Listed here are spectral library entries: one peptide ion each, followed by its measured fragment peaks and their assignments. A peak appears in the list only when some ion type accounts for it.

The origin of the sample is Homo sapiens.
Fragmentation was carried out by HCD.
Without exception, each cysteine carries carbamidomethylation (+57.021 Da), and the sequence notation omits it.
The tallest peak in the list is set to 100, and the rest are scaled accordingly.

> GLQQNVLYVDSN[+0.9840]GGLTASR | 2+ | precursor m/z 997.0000
143.118:7% "a2"; 171.113:7% "b2"; 175.119:8% "y1"; 214.120:6% "int NV"; 257.124:12% "int QQ"; 262.151:9% "y2"; 299.172:9% "b3"; 333.188:23% "y3"; 434.238:29% "y4"; 524.246:12% "b5-NH3";
604.341:11% "y6"; 623.316:51% "b6-NH3"; 640.341:40% "b6"; 661.364:51% "y7"; 736.401:37% "b7-NH3"; 753.429:33% "b7"; 776.392:28% "y8"; 863.426:61% "y9"; 899.469:8% "b8-NH3"; 916.488:27% "b8";
978.446:100% "y10"; 1015.560:11% "b9"; 1077.510:79% "y11"; 1240.585:72% "y12"; 1353.671:52% "y13"; 1452.728:10% "y14"
Match confidence: almost certain

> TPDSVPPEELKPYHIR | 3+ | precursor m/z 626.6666
110.072:4% "imm(H)"; 136.077:2% "imm(Y)"; 171.114:12% "a2"; 175.120:9% "y1"; 181.098:2% "b2-H2O"; 185.093:7% "int PD-CO"; 199.108:13% "b2"; 213.088:28% "int PD"; 227.104:4% "int PE"; 282.110:18% "int PDS-H2O";
288.202:2% "y2"; 296.125:3% "b3-H2O"; 300.120:11% "int PDS"; 314.138:8% "b3"; 324.158:8% "int PPE"; 343.195:2% "y5++"; 356.148:8% "int PEE"; 383.157:16% "b4-H2O"; 398.186:3% "int PYH"; 401.166:4% "b4";
453.202:14% "int PPEE"; 482.229:10% "b5-H2O"; 566.288:7% "int PPEEL"; 641.356:16% "y10++"; 668.360:4% "y5-NH3"; 685.381:69% "y5"; 689.881:74% "y11++"; 690.382:100% "y11++ 13C"; 694.384:11% "int PPEELK"; 813.480:9% "y6";
926.562:9% "y7"; 1281.703:8% "y10"
Match confidence: almost certain

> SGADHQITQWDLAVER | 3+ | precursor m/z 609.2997
145.061:7% "b2"; 159.091:63% "imm(W)"; 175.119:27% "y1"; 201.122:13% "int DL-CO"; 212.103:3% "int TQ-H2O"; 216.097:3% "b3"; 229.117:6% "int DL"; 230.113:15% "int TQ"; 266.124:3% "int HQ"; 300.154:3% "int DLA";
302.113:13% "int WD"; 304.160:11% "y2"; 396.685:11% "b8-H2O++"; 403.229:36% "y3"; 405.689:12% "b8++"; 436.218:9% "y7-NH3++"; 440.185:3% "a5"; 468.180:12% "b5"; 469.719:5% "b9++"; 474.266:84% "y4";
499.756:8% "y8-H2O++"; 562.758:5% "b10++"; 587.349:89% "y5"; 596.240:40% "b6"; 620.271:6% "b11++"; 681.331:12% "a7"; 691.315:5% "b7-H2O"; 702.376:100% "y6"; 709.323:42% "b7"; 792.360:28% "b8-H2O";
810.370:22% "b8"; 888.455:66% "y7"; 920.422:13% "b9-H2O"; 938.431:38% "b9"; 999.484:9% "y8-NH3"; 1016.513:12% "y8"; 1117.550:3% "y9"; 1239.540:7% "b11"; 1240.544:8% "b11 13C"
Match confidence: almost certain